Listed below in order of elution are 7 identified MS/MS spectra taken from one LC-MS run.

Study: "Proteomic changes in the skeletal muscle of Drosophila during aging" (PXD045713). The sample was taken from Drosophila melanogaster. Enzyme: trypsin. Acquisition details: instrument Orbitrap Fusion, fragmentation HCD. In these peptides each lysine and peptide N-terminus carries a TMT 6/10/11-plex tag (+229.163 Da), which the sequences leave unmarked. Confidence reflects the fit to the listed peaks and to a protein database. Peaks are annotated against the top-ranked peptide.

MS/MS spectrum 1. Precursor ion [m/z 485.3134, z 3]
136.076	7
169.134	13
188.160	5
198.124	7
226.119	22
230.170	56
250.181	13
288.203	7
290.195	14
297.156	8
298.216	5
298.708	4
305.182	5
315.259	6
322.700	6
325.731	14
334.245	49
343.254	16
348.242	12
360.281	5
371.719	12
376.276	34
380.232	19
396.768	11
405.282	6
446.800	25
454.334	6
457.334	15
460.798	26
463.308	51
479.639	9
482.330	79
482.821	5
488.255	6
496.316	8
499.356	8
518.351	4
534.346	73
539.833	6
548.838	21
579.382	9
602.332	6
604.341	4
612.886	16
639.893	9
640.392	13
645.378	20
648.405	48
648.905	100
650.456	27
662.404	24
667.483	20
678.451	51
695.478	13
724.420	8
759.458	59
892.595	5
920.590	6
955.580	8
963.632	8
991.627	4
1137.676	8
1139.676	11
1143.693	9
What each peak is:
int(PQ-CO)	198.124
int(PQ)	226.119
whole tag	230.170
b2^2	250.181
b3-NH3^2	290.195
int(PQA)	297.156
b3^2	298.708
a1	315.259
y4-H2O^2	322.700
b1	343.254
b4^2	348.242
y5-NH3^2	371.719
y1	376.276
y5^2	380.232
b5^2	396.768
b6^2	460.798
y2	463.308
p-NH3^3	479.639
b2-NH3	482.330
b7^2	496.316
b2	499.356
y3	534.346
b8^2	539.833
b3-NH3	579.382
y4-NH3	645.378
y4	662.404
a4	667.483
b4-NH3	678.451
b4	695.478
y5	759.458
a6	892.595
b6	920.590
y7	955.580
a7	963.632
b7	991.627
Best match: LRPVPQASK
Match probability: 99%
PTMs: only the fixed ones

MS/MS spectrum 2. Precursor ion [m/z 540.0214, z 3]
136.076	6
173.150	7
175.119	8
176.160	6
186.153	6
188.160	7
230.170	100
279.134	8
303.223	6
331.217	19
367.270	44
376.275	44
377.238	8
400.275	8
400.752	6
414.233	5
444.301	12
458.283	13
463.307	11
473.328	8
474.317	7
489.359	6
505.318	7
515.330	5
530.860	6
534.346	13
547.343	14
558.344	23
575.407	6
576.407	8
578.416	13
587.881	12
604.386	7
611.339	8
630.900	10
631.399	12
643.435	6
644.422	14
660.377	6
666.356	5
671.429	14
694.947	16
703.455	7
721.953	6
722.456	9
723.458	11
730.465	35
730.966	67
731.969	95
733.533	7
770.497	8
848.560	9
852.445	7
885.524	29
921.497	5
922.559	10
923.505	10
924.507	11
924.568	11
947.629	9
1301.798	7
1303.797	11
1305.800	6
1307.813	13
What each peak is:
whole tag	230.170
a1	303.223
b1	331.217
y2^2	367.270
y1	376.275
b2	444.301
y4^2	474.317
y5^2	530.860
p-NH3^3	534.346
b3	558.344
y6^2	587.881
a4	643.435
y7^2	644.422
b4	671.429
y2	733.533
b5	770.497
y3	848.560
b6	885.524
y4	947.629
Best match: TLNIVDKK
Match probability: 99%
PTMs: only the fixed ones

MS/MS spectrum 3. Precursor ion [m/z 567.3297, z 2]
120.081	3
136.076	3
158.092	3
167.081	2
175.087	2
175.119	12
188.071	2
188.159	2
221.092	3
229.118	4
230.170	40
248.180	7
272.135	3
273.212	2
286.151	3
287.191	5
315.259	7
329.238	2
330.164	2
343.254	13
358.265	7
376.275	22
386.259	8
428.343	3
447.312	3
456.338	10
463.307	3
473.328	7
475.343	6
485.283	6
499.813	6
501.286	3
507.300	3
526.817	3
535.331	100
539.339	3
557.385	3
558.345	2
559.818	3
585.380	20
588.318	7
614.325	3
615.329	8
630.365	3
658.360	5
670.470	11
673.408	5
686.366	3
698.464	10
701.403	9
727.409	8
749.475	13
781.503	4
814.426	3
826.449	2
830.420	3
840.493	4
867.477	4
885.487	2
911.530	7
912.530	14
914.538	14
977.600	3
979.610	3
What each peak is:
y1-NH3	158.092
y1	175.119
whole tag	230.170
y2-NH3	272.135
a1	315.259
b1	343.254
a2	428.343
b2	456.338
y4-CH4SO	485.283
p-CH4SO^2	535.331
a3	557.385
b3	585.380
y5-CH4SO	614.325
a4	670.470
b4	698.464
y6-CH4SO	727.409
b5-CH4SO	781.503
Best match: LIEIM[+15.9949]NR
Match probability: 98%
PTMs: oxidation on M5

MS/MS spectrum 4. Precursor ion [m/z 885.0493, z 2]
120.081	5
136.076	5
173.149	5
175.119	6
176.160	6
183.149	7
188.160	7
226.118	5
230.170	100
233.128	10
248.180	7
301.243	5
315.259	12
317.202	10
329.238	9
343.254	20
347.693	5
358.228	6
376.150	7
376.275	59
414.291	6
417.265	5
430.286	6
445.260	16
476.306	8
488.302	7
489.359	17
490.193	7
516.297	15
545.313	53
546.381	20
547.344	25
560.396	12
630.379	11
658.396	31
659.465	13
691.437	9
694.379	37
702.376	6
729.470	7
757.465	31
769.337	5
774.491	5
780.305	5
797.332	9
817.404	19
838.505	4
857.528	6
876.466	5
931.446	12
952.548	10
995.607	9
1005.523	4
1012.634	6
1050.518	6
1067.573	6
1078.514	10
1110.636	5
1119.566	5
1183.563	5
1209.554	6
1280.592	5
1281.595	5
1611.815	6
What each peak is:
whole tag	230.170
a1	315.259
b1	343.254
y1	376.275
b2	430.286
y2	489.359
b3	545.313
y3	546.381
b4	658.396
y4	659.465
a5	729.470
b5	757.465
y7-NH3	995.607
y7	1012.634
b8	1110.636
Best match: LSDLVQPQLGIK
Match probability: 99%
PTMs: only the fixed ones

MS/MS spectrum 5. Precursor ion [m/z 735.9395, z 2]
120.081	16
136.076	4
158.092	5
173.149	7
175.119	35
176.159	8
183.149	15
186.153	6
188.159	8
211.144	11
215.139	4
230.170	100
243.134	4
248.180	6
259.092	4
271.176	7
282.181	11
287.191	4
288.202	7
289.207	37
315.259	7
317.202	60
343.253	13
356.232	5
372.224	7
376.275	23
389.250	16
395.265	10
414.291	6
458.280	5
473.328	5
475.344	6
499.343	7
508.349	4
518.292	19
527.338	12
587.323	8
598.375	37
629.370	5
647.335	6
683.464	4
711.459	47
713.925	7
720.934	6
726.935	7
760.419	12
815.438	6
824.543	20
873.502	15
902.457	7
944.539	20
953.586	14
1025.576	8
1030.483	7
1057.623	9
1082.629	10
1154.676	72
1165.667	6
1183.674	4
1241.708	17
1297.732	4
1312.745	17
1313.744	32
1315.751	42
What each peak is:
y1-NH3	158.092
y1	175.119
int(PL-CO)	183.149
int(PL)	211.144
int(TL)	215.139
whole tag	230.170
int(IE)	243.134
int(EE)	259.092
y2-NH3	271.176
int(PLA)	282.181
y2	288.202
a1	289.207
b1	317.202
y3-NH3	372.224
y3	389.250
int(PLAL)	395.265
a3	499.343
int(PLALI)	508.349
y4	518.292
b3	527.338
b4	598.375
y5	647.335
a5	683.464
b5	711.459
p-H2O^2	726.935
y6	760.419
b6	824.543
y7	873.502
y8	944.539
b7	953.586
y9	1057.623
b8	1082.629
y10	1154.676
b9-H2O	1165.667
b9	1183.674
Best match: SPLALIEETLR
Match probability: 99%
PTMs: only the fixed ones

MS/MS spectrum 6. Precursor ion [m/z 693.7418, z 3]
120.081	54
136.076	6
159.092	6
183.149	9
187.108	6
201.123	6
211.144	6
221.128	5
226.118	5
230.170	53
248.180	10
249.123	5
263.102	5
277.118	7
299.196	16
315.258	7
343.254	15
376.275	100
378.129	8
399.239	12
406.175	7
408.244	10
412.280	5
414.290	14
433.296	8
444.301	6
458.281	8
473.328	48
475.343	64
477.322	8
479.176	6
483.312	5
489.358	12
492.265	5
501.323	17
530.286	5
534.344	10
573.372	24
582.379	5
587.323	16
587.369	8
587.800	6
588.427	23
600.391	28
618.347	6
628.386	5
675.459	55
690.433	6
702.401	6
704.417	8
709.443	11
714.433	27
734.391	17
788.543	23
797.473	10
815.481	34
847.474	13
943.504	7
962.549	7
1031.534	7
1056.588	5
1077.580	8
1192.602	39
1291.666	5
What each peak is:
immonium F	120.081
int(SV)	187.108
int(IS)	201.123
int(TF-CO)	221.128
whole tag	230.170
int(TF)	249.123
int(FD)	263.102
a1	315.258
b1	343.254
y1	376.275
int(FDD)	378.129
b2	414.290
a3	473.328
y2	475.343
int(TFDD)	479.176
b3-H2O	483.312
b3	501.323
b4-H2O	582.379
y3	588.427
b4	600.391
y4	675.459
b5	714.433
y5	788.543
b6-H2O	797.473
b6	815.481
b7	962.549
b8	1077.580
b9	1192.602
b10	1291.666
Best match: LASVNTFDDVISLVK
Match probability: 99%
PTMs: only the fixed ones

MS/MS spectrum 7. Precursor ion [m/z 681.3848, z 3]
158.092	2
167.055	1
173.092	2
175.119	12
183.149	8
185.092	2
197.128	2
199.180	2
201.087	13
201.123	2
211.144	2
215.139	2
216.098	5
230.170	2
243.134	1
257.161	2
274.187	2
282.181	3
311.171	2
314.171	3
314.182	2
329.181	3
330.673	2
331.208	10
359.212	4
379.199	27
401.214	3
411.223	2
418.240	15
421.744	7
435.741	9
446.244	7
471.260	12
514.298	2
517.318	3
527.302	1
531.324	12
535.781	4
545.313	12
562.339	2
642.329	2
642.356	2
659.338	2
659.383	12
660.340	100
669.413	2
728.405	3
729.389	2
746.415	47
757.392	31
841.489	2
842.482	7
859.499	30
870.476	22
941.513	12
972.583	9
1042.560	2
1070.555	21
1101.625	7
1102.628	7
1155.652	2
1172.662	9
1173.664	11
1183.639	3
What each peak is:
y1-NH3	158.092
int(AE-CO)	173.092
y1	175.119
int(PI-CO)	183.149
int(AE)	201.087
int(LS)	201.123
int(PI)	211.144
int(EL-CO)	215.139
int(SQ)	216.098
whole tag	230.170
int(EL)	243.134
y2-NH3	257.161
y2	274.187
int(PIA)	282.181
int(LSQ-H2O)	311.171
int(IAE)	314.171
y3-NH3	314.182
int(LSQ)	329.181
y3	331.208
b1	359.212
y4-NH3	401.214
int(PIAE)	411.223
y4	418.240
y8-NH3^2	421.744
b2	446.244
y5-NH3	514.298
a3	517.318
b3-H2O	527.302
y5	531.324
b3	545.313
b4-H2O	642.329
y6-NH3	642.356
y6	659.383
b4	660.340
y7-H2O	728.405
y7-NH3	729.389
y7	746.415
b5	757.392
y8-H2O	841.489
a6	842.482
y8	859.499
b6	870.476
b7	941.513
y9	972.583
a8	1042.560
b8	1070.555
y10	1101.625
y10 isotope	1102.628
a9	1155.652
y11	1172.662
y11 isotope	1173.664
b9	1183.639
Best match: ESVDPIAELLSQLSGVR
Match probability: 99%
PTMs: only the fixed ones